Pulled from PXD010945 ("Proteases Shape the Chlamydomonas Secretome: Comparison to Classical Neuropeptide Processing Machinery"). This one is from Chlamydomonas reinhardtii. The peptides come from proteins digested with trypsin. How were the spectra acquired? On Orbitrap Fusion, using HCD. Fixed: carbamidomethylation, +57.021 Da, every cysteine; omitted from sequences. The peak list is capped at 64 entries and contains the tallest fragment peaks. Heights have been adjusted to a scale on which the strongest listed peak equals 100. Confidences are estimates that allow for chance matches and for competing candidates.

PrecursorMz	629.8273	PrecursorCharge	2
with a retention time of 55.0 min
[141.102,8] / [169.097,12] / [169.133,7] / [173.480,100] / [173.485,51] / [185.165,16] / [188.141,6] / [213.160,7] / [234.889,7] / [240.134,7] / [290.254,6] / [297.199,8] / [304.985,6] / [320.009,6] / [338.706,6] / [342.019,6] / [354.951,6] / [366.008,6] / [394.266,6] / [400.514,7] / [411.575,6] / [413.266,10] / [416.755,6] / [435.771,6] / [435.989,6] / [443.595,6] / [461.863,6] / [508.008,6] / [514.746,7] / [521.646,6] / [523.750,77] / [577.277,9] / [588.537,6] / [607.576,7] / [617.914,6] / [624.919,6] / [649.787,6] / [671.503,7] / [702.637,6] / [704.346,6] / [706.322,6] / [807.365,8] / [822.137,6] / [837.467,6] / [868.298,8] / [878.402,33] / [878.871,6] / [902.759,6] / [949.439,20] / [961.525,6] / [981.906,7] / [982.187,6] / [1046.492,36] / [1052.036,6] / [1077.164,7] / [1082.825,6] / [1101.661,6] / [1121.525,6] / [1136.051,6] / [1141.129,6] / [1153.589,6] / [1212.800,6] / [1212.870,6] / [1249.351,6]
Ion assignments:
* 185.165 = a2
* 213.160 = b2
* 240.134 = internal PAA
* 514.746 = y9-H2O^2+
* 523.750 = y9^2+
* 577.277 = y4
* 706.322 = y5
* 807.365 = y6
* 878.402 = y7
* 949.439 = y8
* 1046.492 = y9
Likeliest peptide: LVPAATEEICR (confident)
PTMs: only the fixed ones | Elemental formula: C53H91N15O18S | Mass error: +1.1 ppm | Matched intensity: 32% | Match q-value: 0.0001